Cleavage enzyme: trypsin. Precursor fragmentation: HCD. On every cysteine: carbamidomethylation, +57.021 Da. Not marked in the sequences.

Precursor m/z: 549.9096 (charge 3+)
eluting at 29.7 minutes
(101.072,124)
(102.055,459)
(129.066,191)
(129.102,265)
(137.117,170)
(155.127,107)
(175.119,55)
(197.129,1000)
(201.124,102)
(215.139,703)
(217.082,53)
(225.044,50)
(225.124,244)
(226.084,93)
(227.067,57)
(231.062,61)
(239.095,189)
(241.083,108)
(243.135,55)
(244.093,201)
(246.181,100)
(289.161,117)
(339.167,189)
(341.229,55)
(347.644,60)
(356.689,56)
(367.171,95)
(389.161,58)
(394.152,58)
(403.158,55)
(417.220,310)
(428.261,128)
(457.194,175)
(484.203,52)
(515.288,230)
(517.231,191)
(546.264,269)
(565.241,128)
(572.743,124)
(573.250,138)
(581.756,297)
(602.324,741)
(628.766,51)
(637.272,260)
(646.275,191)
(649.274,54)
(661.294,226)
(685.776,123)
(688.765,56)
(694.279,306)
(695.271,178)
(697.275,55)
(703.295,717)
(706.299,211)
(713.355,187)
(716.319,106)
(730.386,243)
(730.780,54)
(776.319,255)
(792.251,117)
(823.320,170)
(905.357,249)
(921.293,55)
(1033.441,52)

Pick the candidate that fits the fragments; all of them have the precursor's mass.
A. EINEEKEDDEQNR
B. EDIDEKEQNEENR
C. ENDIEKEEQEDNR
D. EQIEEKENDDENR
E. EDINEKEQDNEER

The peptide is EINEEKEDDEQNR (A). Compare the matched b and y ions: 13 for A, 3 for B, 4 for C, 2 for D and 1 for E.

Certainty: secure
Assignments: 175.119: y1 +R, 289.161: y2 +N, 417.220: y3 +Q, 546.264: y4 +E, 661.294: y5 +D, 776.319: y6 +D, 905.357: y7 +E, 1033.441: y8 +K, 517.231: y8++, 581.756: y9++ +E, 646.275: y10++ +E, 703.295: y11++ +N, 243.135: b2 +EI, 572.743: y9-H2O++, 637.272: y10-H2O++, 694.279: y11-H2O++, 225.124: b2-H2O, 339.167: b3-H2O, 102.055: a1, 215.139: a2, 226.084: internal NE-H2O, 231.062: internal DD, 244.093: internal NE, 101.072: Q immonium